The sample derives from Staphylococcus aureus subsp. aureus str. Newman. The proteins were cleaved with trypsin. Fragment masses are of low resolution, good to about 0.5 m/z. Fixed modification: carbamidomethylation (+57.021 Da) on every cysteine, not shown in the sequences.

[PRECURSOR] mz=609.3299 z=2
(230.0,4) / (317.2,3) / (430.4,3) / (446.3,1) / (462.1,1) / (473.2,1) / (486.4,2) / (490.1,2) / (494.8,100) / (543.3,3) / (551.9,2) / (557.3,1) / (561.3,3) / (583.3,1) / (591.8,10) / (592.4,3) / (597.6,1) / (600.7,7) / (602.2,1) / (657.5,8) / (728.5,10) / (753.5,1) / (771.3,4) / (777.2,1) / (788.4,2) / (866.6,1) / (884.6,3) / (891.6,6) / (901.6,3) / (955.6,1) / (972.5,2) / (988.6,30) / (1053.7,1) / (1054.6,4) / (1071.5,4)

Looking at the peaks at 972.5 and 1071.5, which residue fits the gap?
A gap of 99.0 fits valine (V), residue mass 99.1.

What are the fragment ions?
317.2 y(3)+, 430.4 y(4)+, 657.5 y(6)+, 728.5 y(7)+, 891.6 y(8)+, 988.6 y(9)+, 494.8 y(9)++, 551.9 y(10)++, 230.0 b(2)+, 561.3 b(5)+, 788.4 b(7)+, 901.6 b(8)+, 972.5 b(9)+, 1071.5 b(10)+, 473.2 b(4)-NH3+, 543.3 b(5)-H2O+, 771.3 b(7)-NH3+, 884.6 b(8)-NH3+, 1054.6 b(10)-NH3+

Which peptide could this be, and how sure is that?
  DNPYANLIAVK (0.99)

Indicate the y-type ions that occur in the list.
y3, y4, y6, y7, y8, y9 and y10.

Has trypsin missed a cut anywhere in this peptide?
Zero missed sites.